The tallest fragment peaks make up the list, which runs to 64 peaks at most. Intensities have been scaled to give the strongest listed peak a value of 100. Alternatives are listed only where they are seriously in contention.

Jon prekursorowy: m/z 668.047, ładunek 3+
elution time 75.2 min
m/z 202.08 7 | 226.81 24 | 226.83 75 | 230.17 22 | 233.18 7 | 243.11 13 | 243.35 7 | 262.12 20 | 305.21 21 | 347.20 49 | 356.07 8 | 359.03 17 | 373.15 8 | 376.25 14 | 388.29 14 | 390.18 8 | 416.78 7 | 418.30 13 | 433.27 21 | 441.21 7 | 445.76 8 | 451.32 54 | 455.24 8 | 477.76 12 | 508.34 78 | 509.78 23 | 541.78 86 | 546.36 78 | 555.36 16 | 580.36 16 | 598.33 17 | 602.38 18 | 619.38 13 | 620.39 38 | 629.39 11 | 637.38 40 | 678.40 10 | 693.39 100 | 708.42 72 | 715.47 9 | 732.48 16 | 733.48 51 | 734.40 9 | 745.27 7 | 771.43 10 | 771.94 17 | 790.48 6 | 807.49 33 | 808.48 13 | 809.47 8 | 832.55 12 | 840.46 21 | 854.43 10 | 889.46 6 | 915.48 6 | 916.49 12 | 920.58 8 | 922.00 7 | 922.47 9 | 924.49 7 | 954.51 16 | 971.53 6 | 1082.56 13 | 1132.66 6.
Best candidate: (tmtpro)-AGLM(ox)FNQLVAEGK(tmtpro) (confidence 99%)
Monoisotopic mass: 2001.1214 Da
Bond coverage: 12 of 12
From protein: Urocanate hydratase (hutU, Q6MJM2)
Location: 418-430
Order not fixed by the main ion series: none
What each peak is: 693.39 [b4+], 546.36 [b3+], 508.34 [y2+], 708.42 [y4+], 451.32 [y1+], 637.38 [y3+], 807.49 [y5+], 305.21 [whole tag], 840.46 [b5+], 433.27 [b2+], 262.12 [internal FN], 954.51 [b6+], 376.25 [b1+], 243.11 [internal NQ], 1082.56 [b7+], 629.39 [b4-CH4SO+], 390.18 [internal FNQ], 920.58 [y6+]

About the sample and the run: Source species: Bdellovibrio bacteriovorus HD100. Sample conditions: strain: HD100 and K-12 MG1655; material: cell pellet; genotype: wild type; medium: Ca/HEPES buffer. The protease used was trypsin. Recorded on Orbitrap Fusion Lumos.